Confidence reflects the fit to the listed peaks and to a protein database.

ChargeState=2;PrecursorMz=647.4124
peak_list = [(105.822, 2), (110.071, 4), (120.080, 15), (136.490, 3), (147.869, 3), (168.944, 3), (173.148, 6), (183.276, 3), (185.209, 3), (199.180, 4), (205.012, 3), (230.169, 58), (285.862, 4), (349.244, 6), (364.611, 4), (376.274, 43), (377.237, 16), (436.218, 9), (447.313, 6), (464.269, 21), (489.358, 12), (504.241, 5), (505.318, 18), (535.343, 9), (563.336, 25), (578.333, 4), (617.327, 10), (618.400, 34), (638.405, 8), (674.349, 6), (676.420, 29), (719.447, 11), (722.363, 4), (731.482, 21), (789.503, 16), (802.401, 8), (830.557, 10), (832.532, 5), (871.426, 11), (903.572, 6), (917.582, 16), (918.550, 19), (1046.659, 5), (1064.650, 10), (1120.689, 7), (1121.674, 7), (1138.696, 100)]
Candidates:
1. [TMT6plex]-VFSLIEK[TMT6plex]	0.40
2. [TMT6plex]-VFSLLEK[TMT6plex]	0.40
3. [TMT6plex]-FVSLIEK[TMT6plex]	0.10
Observed mass: 1292.810 Da
Fragment matches under the best match:
120.08 → immonium F
230.17 → tag ion
376.27 → y1
505.32 → y2
535.34 → a3
563.34 → b3
618.40 → y3
638.41 → parent-H2O++
676.42 → b4
731.48 → y4
789.50 → b5
918.55 → b6
Probable second peptide in the scan: [TMT6plex]-NC[Carbamidomethyl]IGQSFALTEIK[TMT6plex]/3 at m/z 647.03, with y2 489.36, b2 504.24, b3 617.33, b4 674.35, y4 719.45, b5 802.40, y5 832.53, y6 903.57

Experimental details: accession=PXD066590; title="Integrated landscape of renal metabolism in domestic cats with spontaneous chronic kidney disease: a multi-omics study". The sample is from Felis catus. Sample details: material: kidney cortex. Digestion enzyme: trypsin. The experiment used Orbitrap Fusion Lumos as its mass spectrometer.